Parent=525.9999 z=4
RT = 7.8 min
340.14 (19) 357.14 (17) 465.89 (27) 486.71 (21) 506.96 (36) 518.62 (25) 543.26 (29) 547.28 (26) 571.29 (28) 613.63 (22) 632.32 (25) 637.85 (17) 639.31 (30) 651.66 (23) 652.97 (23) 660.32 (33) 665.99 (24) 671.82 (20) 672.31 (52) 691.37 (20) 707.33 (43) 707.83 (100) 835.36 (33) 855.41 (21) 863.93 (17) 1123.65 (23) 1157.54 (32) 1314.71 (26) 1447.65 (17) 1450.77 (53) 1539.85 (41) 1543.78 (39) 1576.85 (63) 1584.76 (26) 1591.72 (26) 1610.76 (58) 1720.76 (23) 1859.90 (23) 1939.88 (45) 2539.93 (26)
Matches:
* SGTEVGR[Deamidated]AGKGQHYEGSSHR	0.75
* SGTEVGRAGKGQ[Deamidated]HYEGSSHR	0.05
Source protein: Cornulin (CRNN, Q9UBG3)
Observed mass: 2099.970 Da
Ion assignments (first sequence): {"543.26": "y5", "672.31": "y6", "835.36": "y7", "486.71": "y8++", "671.82": "y12++", "707.33": "y13++", "863.93": "y16++", "1610.76": "y15-NH3", "855.41": "y16-NH3++", "1939.88": "y18-NH3", "357.14": "b4-H2O"}

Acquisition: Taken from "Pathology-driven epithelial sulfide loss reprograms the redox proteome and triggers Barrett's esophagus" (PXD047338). Sample origin: Homo sapiens. Recorded for this sample: material: esophageal biopsy. The proteins were cleaved with trypsin. Mass spectrometer: timsTOF Pro 2.